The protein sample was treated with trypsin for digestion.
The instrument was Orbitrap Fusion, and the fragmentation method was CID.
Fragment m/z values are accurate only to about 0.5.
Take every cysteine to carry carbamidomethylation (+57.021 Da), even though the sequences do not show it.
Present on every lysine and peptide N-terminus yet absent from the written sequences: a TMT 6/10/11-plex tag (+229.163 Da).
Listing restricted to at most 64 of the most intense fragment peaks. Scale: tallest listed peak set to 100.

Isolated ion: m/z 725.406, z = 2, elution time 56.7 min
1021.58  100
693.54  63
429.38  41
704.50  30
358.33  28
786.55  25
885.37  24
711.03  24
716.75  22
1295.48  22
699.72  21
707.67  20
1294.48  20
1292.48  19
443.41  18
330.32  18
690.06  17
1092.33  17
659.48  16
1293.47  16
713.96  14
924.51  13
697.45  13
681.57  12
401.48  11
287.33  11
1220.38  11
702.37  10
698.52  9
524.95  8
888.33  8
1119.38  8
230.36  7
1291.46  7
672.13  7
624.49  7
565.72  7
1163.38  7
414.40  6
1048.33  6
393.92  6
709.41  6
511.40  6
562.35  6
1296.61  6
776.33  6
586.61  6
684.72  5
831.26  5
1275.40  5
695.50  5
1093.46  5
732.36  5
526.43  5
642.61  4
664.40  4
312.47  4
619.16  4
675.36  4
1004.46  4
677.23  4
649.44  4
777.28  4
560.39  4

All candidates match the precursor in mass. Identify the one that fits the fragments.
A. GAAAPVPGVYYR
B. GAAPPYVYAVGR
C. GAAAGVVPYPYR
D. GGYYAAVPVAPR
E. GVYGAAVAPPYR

The answer is GAAPPYVYAVGR, option B. Matched ions (b and y): 8 for A, 17 for B, 9 for C, 4 for D and 5 for E.

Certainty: 99%
Identified fragments: y6 at 664.40, y7++ at 414.40, y8 at 924.51, y9 at 1021.58, y9++ at 511.40, b1 at 287.33, b2 at 358.33, b3 at 429.38, b4 at 526.43, b6 at 786.55, b7 at 885.37, y9-NH3 at 1004.46, a2 at 330.32, a3 at 401.48, precursor-H2O++ at 716.75